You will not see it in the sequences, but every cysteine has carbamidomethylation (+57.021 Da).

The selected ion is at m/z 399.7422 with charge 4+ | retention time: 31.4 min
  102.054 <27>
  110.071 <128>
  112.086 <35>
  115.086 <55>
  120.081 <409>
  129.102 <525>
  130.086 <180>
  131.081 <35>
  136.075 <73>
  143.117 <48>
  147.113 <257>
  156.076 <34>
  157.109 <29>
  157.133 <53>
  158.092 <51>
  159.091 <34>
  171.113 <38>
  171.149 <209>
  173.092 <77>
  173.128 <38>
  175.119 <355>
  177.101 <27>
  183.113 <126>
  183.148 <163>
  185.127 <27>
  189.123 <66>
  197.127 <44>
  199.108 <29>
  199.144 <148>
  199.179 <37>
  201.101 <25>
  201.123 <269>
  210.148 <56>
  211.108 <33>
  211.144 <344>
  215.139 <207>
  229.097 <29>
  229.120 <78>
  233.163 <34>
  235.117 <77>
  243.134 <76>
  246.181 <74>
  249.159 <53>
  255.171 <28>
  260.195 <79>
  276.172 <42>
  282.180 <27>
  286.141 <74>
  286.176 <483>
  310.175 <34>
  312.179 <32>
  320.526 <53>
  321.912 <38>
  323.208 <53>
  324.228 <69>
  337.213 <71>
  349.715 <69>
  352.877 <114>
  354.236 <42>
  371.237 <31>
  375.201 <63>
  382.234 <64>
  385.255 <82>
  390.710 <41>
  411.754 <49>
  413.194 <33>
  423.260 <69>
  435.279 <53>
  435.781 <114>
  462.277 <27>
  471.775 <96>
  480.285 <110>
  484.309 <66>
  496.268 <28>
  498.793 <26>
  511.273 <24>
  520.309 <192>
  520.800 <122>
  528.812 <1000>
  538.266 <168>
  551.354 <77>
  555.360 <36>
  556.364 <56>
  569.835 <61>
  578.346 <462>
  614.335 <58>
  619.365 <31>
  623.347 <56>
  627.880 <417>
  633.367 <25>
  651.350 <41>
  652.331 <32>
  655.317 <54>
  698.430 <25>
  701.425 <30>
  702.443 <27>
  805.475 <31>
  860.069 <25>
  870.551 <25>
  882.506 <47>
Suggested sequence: LEVVVPHLRQIHR [confident, 99%]
Modifications: none
Matched intensity: 34%
Cleavages seen: 8 of 12
Observed mass: 1594.940 Da
Order taken from the database: L1-E2, L8-I11
Annotation: 102.054 [immonium E], 110.071 [immonium H], 112.086 [immonium R-NH3], 157.109 [y1-H2O], 158.092 [y1-NH3], 175.119 [y1], 215.139 [a2], 243.134 [b2], 312.179 [y2], 320.526 [y7 3+], 352.877 [y8 3+], 411.754 [y6 2+], 423.260 [b4-H2O], 471.775 [y7-NH3 2+], 480.285 [y7 2+], 528.812 [y8 2+], 569.835 [y9-NH3 2+], 578.346 [y9 2+], 619.365 [y10-NH3 2+], 627.880 [y10 2+], 805.475 [y6-NH3]

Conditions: The sample: run type: standard. The method of fragmentation was HCD. Sample: chemically synthesised peptides.